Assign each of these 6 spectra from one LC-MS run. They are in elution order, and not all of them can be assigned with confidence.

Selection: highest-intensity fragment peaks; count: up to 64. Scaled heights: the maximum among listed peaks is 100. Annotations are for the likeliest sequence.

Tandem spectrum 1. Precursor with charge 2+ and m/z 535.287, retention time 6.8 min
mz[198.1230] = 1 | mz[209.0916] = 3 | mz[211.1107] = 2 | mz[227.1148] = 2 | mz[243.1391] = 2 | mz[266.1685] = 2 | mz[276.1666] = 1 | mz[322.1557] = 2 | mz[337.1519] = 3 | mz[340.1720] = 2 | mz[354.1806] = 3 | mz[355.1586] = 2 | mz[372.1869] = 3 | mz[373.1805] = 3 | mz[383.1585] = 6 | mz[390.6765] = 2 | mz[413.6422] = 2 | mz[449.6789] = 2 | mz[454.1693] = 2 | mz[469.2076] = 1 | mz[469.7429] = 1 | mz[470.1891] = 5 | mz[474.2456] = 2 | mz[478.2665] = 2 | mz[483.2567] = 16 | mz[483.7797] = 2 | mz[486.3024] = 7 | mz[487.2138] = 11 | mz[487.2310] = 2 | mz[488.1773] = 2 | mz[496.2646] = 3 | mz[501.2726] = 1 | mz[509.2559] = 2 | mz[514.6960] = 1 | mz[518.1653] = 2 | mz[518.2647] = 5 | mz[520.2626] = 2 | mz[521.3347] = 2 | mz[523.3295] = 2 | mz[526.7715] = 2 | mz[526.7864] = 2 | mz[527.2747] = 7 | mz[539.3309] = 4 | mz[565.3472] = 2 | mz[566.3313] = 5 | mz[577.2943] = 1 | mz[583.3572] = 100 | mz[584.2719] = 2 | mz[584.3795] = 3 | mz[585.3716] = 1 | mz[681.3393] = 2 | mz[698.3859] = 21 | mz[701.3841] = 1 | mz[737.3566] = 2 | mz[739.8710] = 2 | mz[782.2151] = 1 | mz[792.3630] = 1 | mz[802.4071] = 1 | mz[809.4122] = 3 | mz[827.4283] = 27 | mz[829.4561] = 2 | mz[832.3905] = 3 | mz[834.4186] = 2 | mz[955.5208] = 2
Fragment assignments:
276.17,y2 +SR[+14.0157]
486.30,y4 +PL
583.36,y5 +P
698.39,y6 +D
827.43,y7 +E
955.52,y8 +K
478.27,y8(2+)
372.19,b3 +NKE
487.21,b4 +D
584.27,b5 +P
565.35,y5-H2O
566.33,y5-NH3
809.41,y7-H2O
469.74,y8-NH3(2+)
354.18,b3-H2O
355.16,b3-NH3
469.21,b4-H2O
470.19,b4-NH3
526.77,parent-NH3(2+)
Top hit: NKEDPPLSR[+14.0157] (85%)
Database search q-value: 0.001; Observed mass: 1068.559 Da

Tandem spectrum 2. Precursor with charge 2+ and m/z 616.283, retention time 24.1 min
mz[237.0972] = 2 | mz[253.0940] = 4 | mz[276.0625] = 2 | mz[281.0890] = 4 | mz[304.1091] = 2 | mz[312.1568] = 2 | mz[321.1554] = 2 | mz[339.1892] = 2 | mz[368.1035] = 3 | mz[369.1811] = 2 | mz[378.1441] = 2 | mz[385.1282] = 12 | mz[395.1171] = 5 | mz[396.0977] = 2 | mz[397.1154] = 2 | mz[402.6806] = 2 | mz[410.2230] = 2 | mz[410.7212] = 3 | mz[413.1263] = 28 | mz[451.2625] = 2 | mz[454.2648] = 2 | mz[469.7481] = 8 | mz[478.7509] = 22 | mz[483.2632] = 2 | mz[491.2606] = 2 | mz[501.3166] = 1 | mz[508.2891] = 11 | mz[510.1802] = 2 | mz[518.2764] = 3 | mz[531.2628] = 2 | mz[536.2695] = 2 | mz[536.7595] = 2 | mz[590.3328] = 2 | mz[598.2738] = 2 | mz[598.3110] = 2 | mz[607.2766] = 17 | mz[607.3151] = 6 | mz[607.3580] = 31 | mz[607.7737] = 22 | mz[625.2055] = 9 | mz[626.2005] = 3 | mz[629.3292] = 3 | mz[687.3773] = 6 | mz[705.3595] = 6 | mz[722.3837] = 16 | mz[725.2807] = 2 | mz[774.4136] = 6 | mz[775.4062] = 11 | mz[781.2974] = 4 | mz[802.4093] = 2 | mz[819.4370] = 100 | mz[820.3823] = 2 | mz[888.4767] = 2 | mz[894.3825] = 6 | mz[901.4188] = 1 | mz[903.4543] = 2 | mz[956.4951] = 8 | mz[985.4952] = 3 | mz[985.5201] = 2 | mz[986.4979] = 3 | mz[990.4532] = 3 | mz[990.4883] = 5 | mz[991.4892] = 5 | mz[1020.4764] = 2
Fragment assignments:
451.26,y3 +VYR[+14.0157]
508.29,y4 +G
607.36,y5 +V
722.38,y6 +D
819.44,y7 +P
410.22,y7(2+)
956.50,y8 +H
478.75,y8(2+)
536.27,y9(2+) +D
276.06,b2 +C[+57.0215]D
413.13,b3 +H
510.18,b4 +P
625.21,b5 +D
781.30,b7 +VG
491.26,y4-NH3
590.33,y5-NH3
705.36,y6-NH3
802.41,y7-NH3
469.75,y8-H2O(2+)
395.12,b3-H2O
385.13,a3
607.28,parent-H2O(2+)
607.77,parent-NH3(2+)
253.09,int DH
312.16,int PDV
369.18,int PDVG
Top hit: C[+57.0215]DHPDVGVYR[+14.0157] (30%)
Observed mass: 1230.551 Da

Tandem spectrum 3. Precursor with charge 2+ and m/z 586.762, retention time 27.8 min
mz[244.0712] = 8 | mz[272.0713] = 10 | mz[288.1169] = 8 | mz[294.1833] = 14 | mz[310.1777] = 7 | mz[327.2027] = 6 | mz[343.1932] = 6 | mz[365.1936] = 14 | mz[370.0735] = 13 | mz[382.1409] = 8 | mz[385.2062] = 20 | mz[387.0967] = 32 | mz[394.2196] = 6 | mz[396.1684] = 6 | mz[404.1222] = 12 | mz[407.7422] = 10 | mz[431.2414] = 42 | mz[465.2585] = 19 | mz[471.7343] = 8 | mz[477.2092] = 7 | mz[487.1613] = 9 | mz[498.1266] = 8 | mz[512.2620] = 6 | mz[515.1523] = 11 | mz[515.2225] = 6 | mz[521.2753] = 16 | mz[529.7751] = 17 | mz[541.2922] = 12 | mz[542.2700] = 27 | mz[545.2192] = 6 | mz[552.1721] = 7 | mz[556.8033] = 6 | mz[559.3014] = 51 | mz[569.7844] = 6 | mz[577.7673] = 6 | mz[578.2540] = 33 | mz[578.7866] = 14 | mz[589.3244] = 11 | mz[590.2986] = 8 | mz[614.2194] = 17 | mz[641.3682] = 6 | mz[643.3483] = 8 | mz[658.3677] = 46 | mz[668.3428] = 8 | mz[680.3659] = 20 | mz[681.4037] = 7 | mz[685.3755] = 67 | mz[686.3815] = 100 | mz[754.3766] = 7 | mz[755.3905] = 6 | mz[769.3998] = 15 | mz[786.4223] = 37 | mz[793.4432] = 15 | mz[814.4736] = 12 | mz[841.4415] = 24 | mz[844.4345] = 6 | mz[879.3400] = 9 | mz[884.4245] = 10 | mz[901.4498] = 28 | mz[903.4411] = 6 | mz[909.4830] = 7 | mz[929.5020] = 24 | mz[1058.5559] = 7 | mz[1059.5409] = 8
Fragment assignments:
294.18,y2 +FK
431.24,y3 +H
559.30,y4 +Q
658.37,y5 +V
786.42,y6 +Q
901.45,y7 +D
272.07,b2 +C[+57.0215]Q[-17.0265]
387.10,b3 +D
515.15,b4 +Q
614.22,b5 +V
879.34,b7 +QH
542.27,y4-NH3
769.40,y6-NH3
385.21,y6-NH3(2+)
884.42,y7-NH3
370.07,b3-NH3
498.13,b4-NH3
244.07,a2
487.16,a4
577.77,parent-H2O(2+)
578.25,parent-NH3(2+)
365.19,int VQH
512.26,int VQHF
Top hit: C[+57.0215]Q[-17.0265]DQVQHFK (75%)
Observed mass: 1171.509 Da

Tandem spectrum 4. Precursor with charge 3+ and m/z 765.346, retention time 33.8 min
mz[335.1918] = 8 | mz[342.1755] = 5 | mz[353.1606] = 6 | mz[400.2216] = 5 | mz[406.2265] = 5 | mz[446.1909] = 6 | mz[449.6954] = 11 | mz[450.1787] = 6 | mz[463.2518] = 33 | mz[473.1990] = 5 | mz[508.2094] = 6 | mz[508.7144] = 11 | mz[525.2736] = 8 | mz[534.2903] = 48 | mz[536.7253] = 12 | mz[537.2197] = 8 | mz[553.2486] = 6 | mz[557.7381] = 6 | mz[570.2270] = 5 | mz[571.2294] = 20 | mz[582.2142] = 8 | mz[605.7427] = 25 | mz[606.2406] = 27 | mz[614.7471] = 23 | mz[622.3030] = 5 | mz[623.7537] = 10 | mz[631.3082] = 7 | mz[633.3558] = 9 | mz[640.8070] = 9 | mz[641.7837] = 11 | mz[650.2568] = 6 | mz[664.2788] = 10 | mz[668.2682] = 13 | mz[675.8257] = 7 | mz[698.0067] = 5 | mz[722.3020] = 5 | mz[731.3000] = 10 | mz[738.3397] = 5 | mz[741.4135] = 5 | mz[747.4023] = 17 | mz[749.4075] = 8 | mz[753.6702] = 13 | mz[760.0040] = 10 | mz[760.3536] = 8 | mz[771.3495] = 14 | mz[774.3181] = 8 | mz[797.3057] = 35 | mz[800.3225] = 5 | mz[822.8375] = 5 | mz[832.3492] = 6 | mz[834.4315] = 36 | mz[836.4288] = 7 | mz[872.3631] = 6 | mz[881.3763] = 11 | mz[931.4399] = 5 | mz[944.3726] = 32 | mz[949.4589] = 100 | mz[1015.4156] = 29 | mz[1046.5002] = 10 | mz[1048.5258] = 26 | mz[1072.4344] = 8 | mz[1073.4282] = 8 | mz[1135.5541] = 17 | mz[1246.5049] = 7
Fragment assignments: no assignments
Top hit: unknown
Observed mass: 2293.016 Da

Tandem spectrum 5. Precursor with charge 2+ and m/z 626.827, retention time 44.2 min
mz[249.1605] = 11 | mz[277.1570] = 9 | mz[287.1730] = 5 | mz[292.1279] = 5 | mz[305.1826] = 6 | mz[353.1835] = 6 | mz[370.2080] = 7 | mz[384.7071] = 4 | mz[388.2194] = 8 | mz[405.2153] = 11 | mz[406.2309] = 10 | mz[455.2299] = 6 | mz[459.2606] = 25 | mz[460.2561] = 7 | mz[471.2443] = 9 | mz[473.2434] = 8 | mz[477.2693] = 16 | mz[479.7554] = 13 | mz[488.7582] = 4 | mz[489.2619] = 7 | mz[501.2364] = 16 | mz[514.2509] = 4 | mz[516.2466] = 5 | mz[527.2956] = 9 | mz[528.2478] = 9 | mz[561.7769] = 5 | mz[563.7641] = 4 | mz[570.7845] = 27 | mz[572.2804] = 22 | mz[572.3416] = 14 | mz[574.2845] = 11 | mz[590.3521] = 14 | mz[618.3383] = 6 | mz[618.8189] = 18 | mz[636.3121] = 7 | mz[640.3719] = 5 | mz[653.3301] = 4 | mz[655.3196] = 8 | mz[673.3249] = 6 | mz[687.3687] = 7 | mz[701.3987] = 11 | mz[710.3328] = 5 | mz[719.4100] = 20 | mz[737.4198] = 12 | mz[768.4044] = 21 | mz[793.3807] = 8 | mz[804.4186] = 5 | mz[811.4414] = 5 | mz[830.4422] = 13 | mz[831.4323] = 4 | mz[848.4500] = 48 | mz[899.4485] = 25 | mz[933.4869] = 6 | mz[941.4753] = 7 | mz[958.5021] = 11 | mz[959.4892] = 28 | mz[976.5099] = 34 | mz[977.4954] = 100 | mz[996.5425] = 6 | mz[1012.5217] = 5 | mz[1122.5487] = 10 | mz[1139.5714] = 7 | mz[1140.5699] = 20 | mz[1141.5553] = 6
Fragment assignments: no assignments
Top hit: unknown
Observed mass: 1251.639 Da

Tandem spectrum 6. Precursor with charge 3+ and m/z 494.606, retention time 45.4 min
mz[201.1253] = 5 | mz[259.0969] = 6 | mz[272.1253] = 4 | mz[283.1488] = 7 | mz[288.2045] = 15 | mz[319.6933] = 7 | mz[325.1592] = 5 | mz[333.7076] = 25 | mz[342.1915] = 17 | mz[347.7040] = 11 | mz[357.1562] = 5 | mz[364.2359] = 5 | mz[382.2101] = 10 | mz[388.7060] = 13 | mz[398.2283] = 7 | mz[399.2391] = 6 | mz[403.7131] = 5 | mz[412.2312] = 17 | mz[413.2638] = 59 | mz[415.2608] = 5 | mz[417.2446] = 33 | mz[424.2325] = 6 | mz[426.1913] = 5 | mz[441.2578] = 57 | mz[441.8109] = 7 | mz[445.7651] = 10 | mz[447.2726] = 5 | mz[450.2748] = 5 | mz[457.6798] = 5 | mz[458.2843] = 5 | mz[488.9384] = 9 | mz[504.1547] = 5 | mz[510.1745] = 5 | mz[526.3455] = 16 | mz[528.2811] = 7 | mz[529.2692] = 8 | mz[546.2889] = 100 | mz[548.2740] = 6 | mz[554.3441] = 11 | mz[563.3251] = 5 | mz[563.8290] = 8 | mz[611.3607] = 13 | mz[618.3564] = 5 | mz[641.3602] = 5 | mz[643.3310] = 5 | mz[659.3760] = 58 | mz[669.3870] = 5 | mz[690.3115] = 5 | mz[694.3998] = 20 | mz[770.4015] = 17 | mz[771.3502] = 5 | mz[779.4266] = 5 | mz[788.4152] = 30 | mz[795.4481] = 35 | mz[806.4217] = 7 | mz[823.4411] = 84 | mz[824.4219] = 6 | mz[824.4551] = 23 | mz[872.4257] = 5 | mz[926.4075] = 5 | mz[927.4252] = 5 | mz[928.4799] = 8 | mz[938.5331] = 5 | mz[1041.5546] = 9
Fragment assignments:
288.20,y2 +LR
417.24,y3 +E
546.29,y4 +E
659.38,y5 +L
788.42,y6 +E
928.48,y8 +T[-18.0106]G
1041.55,y9 +I
342.19,b3 +RAN
441.26,b4 +V
554.34,b5 +I
694.40,b7 +T[-18.0106]G
347.70,b7(2+)
823.44,b8 +E
412.23,b8(2+)
399.24,y3-H2O
528.28,y4-H2O
529.27,y4-NH3
641.36,y5-H2O
770.40,y6-H2O
325.16,b3-NH3
424.23,b4-NH3
806.42,b8-NH3
403.71,b8-NH3(2+)
413.26,a4
526.35,a5
795.45,a8
488.94,parent-NH3(3+)
Top hit: RANVIT[-18.0106]GELEELR (85%)
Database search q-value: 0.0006; Observed mass: 1480.796 Da

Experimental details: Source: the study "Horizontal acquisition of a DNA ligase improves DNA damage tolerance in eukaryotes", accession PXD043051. Material from Adineta vaga was analysed. Sample details: material: whole animal soluble protein extract. The proteins were cleaved with trypsin. Mass spectrometer: timsTOF Pro.